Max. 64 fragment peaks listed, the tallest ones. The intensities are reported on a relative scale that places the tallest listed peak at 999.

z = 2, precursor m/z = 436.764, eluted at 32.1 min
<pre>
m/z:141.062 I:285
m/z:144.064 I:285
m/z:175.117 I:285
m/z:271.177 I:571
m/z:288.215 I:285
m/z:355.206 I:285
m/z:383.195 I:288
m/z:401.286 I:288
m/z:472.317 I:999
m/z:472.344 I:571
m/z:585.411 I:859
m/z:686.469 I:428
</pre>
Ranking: {"ADTLAILR": 0.99}
Modifications: none
Matched intensity: 68%
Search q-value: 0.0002
Protein's organism: Escherichia coli
Neutral mass: 871.513 Da
Order taken from the database: A1-D2
Interpreted peaks: [(472.317, "y4"), (585.411, "y5"), (271.177, "y2-NH3"), (686.469, "y6"), (383.195, "b4-H2O"), (401.286, "y3"), (175.117, "y1")]

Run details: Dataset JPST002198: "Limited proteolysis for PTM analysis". A mycobacterial DNA-binding protein with a long lysine-rich intrinsically disordered region was analysed for post-translational modifications by limited trypsin proteolysis. The native mycobacterial protein was compared with a recombinant version expressed in E. coli, which lacked the lysine methylation. Proteolysis was carried out with trypsin. Run on TripleTOF 5600.